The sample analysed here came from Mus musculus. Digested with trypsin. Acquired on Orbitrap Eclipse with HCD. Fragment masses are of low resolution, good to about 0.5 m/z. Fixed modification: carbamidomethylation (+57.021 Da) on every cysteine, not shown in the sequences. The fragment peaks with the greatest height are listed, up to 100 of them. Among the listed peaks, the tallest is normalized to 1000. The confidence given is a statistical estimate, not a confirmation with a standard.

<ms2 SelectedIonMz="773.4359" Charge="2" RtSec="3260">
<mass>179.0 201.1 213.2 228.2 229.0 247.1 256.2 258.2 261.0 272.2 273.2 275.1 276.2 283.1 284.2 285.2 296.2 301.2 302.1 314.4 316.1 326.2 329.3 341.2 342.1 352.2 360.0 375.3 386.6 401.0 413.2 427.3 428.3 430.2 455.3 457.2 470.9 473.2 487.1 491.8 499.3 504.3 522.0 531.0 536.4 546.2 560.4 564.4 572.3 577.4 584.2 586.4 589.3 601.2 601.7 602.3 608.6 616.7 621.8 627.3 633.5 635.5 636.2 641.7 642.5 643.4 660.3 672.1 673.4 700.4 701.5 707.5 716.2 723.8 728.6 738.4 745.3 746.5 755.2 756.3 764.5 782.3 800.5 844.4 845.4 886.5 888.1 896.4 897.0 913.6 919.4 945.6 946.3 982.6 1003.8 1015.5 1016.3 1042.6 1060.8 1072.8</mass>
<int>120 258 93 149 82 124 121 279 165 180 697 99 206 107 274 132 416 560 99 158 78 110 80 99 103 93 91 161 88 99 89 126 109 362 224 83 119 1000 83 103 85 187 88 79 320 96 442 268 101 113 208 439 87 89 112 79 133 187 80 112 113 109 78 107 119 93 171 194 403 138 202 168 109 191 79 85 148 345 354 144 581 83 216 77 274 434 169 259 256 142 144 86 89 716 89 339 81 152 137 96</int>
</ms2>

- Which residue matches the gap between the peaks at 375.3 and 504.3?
  Gap of 129.0 observed, consistent with residue mass 129.0 for glutamate (E).

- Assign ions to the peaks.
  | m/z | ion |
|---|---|
| 276.2 | y2 +EK |
| 375.3 | y3 +V |
| 504.3 | y4 +E |
| 746.5 | y6 +LE |
| 845.4 | y7 +V |
| 982.6 | y8 +H |
| 491.8 | y8^2+ |
| 560.4 | y9^2+ +H |
| 673.4 | y11^2+ +LL |
| 201.1 | b2 +VT |
| 314.4 | b3 +L |
| 427.3 | b4 +L |
| 564.4 | b5 +H |
| 701.5 | b6 +H |
| 800.5 | b7 +V |
| 913.6 | b8 +L |
| 1042.6 | b9 +E |
| 586.4 | b10^2+ +E |
| 636.2 | b11^2+ +V |
| 258.2 | y2-18 |
| 296.2 | b3-18 |
| 536.4 | a5 |
| 764.5 | parent-18^2+ |

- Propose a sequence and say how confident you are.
  #1 VTLLHHVLEEVEK	firm, 99%

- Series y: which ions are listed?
  y2, y3, y4, y6, y7, y8, y9 and y11.

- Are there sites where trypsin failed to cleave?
  None.